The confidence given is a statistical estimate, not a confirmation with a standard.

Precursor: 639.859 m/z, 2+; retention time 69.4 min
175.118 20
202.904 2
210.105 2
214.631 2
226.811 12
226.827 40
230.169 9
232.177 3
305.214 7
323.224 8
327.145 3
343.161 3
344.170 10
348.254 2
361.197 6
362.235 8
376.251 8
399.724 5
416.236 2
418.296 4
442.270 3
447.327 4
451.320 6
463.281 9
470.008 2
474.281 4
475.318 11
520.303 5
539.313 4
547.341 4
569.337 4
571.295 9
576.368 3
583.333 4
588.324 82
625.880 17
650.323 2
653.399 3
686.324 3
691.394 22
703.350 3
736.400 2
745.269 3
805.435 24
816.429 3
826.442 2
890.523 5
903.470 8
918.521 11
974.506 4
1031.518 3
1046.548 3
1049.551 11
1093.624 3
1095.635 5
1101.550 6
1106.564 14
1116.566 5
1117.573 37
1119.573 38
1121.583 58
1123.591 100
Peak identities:
m/z 175.118: y1 +R
m/z 361.197: y2 +W
m/z 474.281: y3 +L
m/z 588.324: y4 +N
m/z 703.350: y5 +D
m/z 816.429: y6 +I
m/z 903.470: y7 +S
m/z 376.251: b1 +[+304.2071]-A
m/z 463.281: b2 +S
m/z 576.368: b3 +I
m/z 691.394: b4 +D
m/z 805.435: b5 +N
m/z 918.521: b6 +L
m/z 344.170: y2-NH3
m/z 571.295: y4-NH3
m/z 686.324: y5-NH3
m/z 348.254: a1
m/z 890.523: a6
m/z 343.161: int(IDN)
m/z 305.214: cleaved tag
Putative IDs:
* [+304.2071]-ASIDNLWR 99%
Mods: a TMTpro tag on the N-terminus | Chemical formula: C51[13C]7H92N14[15N]2O16 | Theoretical neutral mass: 1277.7053 Da | Share of listed intensity explained: 34% | Backbone bonds with an ion: 7 of 7 | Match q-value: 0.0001 | Neutral mass: 1277.703 Da | Residues whose order the peaks leave open: none

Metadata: Peptides were generated by digestion with trypsin. The peptides were measured on Orbitrap Fusion Lumos.